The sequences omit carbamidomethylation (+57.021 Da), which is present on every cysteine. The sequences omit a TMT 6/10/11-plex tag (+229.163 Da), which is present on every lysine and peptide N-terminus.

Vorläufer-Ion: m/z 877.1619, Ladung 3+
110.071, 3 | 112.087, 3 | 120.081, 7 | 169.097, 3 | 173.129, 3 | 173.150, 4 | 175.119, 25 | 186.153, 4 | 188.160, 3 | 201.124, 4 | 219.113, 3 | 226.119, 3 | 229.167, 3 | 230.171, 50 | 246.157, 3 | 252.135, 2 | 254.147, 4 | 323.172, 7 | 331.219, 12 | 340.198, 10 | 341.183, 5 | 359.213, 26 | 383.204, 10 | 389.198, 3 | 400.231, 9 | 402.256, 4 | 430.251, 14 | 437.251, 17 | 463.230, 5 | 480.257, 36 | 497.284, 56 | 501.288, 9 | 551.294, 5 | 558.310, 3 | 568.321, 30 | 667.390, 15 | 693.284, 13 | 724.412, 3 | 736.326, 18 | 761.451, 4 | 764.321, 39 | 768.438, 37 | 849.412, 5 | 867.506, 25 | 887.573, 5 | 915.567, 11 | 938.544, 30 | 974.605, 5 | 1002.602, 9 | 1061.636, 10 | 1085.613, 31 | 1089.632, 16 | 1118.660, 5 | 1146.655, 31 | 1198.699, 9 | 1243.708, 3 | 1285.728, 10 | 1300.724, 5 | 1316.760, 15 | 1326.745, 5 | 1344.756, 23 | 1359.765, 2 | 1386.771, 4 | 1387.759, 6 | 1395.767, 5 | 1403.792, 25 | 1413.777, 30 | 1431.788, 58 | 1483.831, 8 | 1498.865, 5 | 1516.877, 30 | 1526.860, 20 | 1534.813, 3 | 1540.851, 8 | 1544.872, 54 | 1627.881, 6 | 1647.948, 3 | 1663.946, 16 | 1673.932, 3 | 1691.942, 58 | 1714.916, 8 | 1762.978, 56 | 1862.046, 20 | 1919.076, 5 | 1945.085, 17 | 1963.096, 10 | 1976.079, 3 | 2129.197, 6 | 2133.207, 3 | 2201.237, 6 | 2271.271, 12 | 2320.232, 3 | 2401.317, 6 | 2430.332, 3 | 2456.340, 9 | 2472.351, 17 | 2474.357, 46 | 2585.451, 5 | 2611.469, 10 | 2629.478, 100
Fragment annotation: y(1) +R at 175.12, y(2) +A at 246.16, y(4) +PG at 400.23, y(5) +P at 497.28, y(6) +A at 568.32, y(7) +V at 667.39, y(8) +T at 768.44, y(9) +V at 867.51, y(10) +A at 938.54, y(11) +F at 1085.61, y(12) +L at 1198.70, y(13) +S at 1285.73, y(14) +T at 1386.77, y(15) +P at 1483.83, y(16) +G at 1540.85, y(17) +S at 1627.88, y(18) +S at 1714.92, y(20) +GK at 2129.20, y(22) +AA at 2271.27, b(1) +E at 359.21, b(2) +A at 430.25, b(3) +A at 501.29, b(4) +G at 558.31, b(5) +K at 915.57, b(6) +S at 1002.60, b(7) +S at 1089.63, b(8) +G at 1146.66, b(9) +P at 1243.71, b(10) +T at 1344.76, b(11) +S at 1431.79, b(12) +L at 1544.87, b(13) +F at 1691.94, b(14) +A at 1762.98, b(15) +V at 1862.05, b(16) +T at 1963.10, b(18) +VA at 2133.21, y(4)-NH3 at 383.20, y(5)-NH3 at 480.26, y(6)-NH3 at 551.29, b(10)-H2O at 1326.75, b(11)-H2O at 1413.78, b(12)-H2O at 1526.86, b(13)-H2O at 1673.93, b(16)-H2O at 1945.09, a(1) at 331.22, a(2) at 402.26, a(5) at 887.57, a(6) at 974.61, a(7) at 1061.64, a(8) at 1118.66, a(10) at 1316.76, a(11) at 1403.79, a(12) at 1516.88, a(13) at 1663.95, parent at 2629.48, internal AP at 169.10, internal SL-CO at 173.13, internal SL at 201.12, internal FA at 219.11, internal PGA at 226.12, internal PPG at 252.14, internal APPG at 323.17, Imm-R-NH3 at 112.09, Imm-F at 120.08, cleaved tag at 230.17
Interpretation: EAAGKSSGPTSLFAVTVAPPGAR - 99%
Molecular formula: C111[13C]8H195N29[15N]2O35; Calculated mass: 2628.4641 Da; Intensity explained: 81%; Stretches of unproven order: P20-G21

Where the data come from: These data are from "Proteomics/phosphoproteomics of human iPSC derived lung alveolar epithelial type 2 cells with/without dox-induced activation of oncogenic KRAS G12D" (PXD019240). The sample was sourced from Homo sapiens. Experimental condition: strain: iPSC line with NKX2-1 GFP and SFTPC tdTomato reporters; material: iPSC-derived alveolar epithelial type 2 cells; genotype: doxycycline-inducible KRAS G12D in AAVS1; extract: whole proteome; tmt mix: doxycycline vs vehicle. Proteolysis: trypsin. The peptides were measured on Q Exactive HF-X. Charge deconvolution was applied to those fragments whose charge was readable.